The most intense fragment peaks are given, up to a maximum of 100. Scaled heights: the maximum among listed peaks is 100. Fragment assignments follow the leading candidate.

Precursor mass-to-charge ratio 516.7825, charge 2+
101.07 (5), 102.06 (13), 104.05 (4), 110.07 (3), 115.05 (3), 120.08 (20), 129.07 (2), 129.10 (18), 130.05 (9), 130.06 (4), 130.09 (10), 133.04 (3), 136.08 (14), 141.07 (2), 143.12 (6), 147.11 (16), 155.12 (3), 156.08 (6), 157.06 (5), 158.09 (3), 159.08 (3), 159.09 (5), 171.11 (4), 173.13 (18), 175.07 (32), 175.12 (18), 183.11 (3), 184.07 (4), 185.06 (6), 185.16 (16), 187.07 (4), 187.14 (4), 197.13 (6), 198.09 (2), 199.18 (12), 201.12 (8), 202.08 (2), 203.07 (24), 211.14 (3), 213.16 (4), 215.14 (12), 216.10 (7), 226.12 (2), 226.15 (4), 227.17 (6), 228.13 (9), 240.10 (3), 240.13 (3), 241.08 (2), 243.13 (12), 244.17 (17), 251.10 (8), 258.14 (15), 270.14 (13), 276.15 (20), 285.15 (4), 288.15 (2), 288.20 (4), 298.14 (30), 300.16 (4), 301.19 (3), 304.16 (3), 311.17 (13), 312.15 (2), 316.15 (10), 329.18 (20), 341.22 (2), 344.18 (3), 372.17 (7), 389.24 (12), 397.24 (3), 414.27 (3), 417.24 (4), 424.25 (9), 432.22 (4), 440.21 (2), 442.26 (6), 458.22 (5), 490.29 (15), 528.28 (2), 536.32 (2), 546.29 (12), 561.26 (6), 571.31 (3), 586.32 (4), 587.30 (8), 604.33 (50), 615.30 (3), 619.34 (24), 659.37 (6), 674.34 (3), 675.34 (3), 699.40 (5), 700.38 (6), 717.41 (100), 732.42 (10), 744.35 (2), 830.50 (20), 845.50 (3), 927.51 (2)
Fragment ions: 147.11 is y1 +K | 276.15 is y2 +E | 389.24 is y3 +I | 490.29 is y4 +T | 604.33 is y5 +N | 717.41 is y6 +L | 830.50 is y7 +I | 203.07 is b2 +DS | 316.15 is b3 +I | 129.10 is y1-H2O | 130.09 is y1-NH3 | 258.14 is y2-H2O | 586.32 is y5-H2O | 587.30 is y5-NH3 | 699.40 is y6-H2O | 700.38 is y6-NH3 | 185.06 is b2-H2O | 298.14 is b3-H2O | 175.07 is a2 | 288.15 is a3 | 173.13 is internal SI-CO | 183.11 is internal SI-H2O | 187.14 is internal TI-CO | 197.13 is internal TI-H2O | 198.09 is internal NT-H2O | 199.18 is internal IL-CO | 201.12 is internal SI | 215.14 is internal TI | 216.10 is internal NT | 227.17 is internal IL | 228.13 is internal LN | 311.17 is internal LNT-H2O | 329.18 is internal LNT | 341.22 is internal ILN | 344.18 is internal TIE | 442.26 is internal ILNT | 458.22 is internal NTIE | 102.06 is immonium E
Best match: DSILNTIEK
Chance of being right: 0.99
PTMs: none
Formula: C44H77N11O17
Calculated mass: 1031.5499 Da
Precursor mass error: +0.5 ppm
Cleavages seen: 7 of 8
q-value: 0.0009
Source protein: Coatomer subunit epsilon (LOC116289159, A0A6P8H8Q5)
Observed mass: 1031.550 Da
Order not fixed by the main ion series: D1-S2
Looks chimeric with: IEELEQELEQER (3+, m/z 515.59): 175.12 is y1 | 243.13 is b2 | 304.16 is y2 | 372.17 is b3 | 432.22 is y3 | 561.26 is y4 | 674.34 is y5

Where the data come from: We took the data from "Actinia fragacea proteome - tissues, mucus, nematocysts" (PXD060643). Taxonomy: Actinia fragacea. Experimental condition: material: nematocysts; extract: SDT buffer protein extract, trypsin digest. Proteins were subjected to digestion with trypsin. Spectra from Q Exactive HF.